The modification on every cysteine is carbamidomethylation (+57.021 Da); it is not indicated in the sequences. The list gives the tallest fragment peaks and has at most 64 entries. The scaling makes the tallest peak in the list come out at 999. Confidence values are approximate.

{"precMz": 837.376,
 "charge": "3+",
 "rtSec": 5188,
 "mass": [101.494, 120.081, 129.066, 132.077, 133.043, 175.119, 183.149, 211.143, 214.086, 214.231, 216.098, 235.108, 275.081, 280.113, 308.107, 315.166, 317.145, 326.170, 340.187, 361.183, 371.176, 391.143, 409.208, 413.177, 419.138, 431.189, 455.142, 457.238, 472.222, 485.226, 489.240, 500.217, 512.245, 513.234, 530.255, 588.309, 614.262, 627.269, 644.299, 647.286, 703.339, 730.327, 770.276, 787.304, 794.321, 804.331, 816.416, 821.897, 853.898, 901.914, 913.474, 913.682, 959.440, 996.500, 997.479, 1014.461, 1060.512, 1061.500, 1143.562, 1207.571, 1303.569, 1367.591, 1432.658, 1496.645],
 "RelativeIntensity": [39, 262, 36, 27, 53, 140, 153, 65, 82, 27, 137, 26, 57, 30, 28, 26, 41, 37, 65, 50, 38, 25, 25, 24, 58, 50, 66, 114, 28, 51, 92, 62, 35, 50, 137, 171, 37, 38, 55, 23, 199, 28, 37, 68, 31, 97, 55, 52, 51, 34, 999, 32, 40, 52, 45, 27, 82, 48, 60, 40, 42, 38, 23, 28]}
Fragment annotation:
175.119 → y1
361.183 → y3
489.240 → y4
588.309 → y5
703.339 → y6
816.416 → y7
913.474 → y8
457.238 → y8^2
1060.512 → y9
1207.571 → y10
1367.591 → y11
1496.645 → y12
853.898 → y14^2
216.098 → b2
317.145 → b3
431.189 → b4
530.255 → b5
644.299 → b6
804.331 → b7
1014.461 → b9
1432.658 → y12-64
821.897 → y14-64^2
413.177 → b4-18
512.245 → b5-18
513.234 → b5-17
627.269 → b6-17
787.304 → b7-17
183.149 → internal PI-28
211.143 → internal PI
275.081 → internal NC
280.113 → internal CF-28
308.107 → internal CF
315.166 → internal TNV
326.170 → internal PLD
340.187 → internal PIE
371.176 → internal CPI
455.142 → internal CFM(+15.99)
500.217 → internal CPIE
647.286 → internal PIECF
794.321 → internal PIECFM(+15.99)
120.081 → immonium F
133.043 → immonium C(cam)
Candidate peptides: {"TNTNVNCPIECFM(+15.99)PLDVQADR": 0.99}
Modified residues: oxidation on M13
Intensity explained: 82%
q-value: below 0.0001
Protein: Fibronectin (FN1, P02751)
Residues: 2452-2472
Species: Homo sapiens
Neutral mass: 2509.106 Da
Order not shown by the fragments: T1-N2, P8-I9, A19-D20

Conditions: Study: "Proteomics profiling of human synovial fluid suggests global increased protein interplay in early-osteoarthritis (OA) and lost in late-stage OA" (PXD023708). The sample under study is from Homo sapiens. Conditions of this sample: material: synovial fluid; clinical group: knee osteoarthritis. Cleaved with trypsin. For these measurements the instrument was Q Exactive HF-X and fragmentation was done by HCD.